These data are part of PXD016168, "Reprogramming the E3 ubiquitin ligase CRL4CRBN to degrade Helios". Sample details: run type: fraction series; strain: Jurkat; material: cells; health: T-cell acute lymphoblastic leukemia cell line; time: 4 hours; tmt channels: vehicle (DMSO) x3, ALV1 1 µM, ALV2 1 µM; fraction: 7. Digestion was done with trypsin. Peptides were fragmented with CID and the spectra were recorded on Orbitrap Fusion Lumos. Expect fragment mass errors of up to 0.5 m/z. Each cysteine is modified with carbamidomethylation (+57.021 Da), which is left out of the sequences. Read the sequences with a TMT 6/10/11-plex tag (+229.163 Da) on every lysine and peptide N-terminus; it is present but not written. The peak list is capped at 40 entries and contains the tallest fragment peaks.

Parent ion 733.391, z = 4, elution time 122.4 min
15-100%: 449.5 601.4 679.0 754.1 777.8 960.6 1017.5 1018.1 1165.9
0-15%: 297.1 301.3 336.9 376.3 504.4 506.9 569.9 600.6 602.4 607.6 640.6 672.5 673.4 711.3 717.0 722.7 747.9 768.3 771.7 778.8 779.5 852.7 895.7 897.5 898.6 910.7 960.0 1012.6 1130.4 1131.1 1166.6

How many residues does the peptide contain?
Its length is 21 residues.

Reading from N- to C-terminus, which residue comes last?
Lysine, written K.

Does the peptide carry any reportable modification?
No modification to report.

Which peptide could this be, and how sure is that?
QLHCCHLASLQELVDPQAPQK
Estimated confidence: firm
Not ruled out: none

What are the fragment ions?
301.3	y(3)++
336.9	y(4)++
376.3	y(1)
449.5	y(6)++
504.4	y(2)
506.9	y(7)++
601.4	y(3)
602.4	y(3) isotope
607.6	b(13)+++
640.6	b(14)+++
672.5	y(4)
673.4	y(4) isotope
679.0	b(15)+++
754.1	b(17)+++
768.3	b(4)
777.8	b(18)+++
897.5	y(6)
898.6	y(6) isotope
960.0	b(14)++
1012.6	y(7)
1017.5	b(15)++
1130.4	b(17)++
1165.9	b(18)++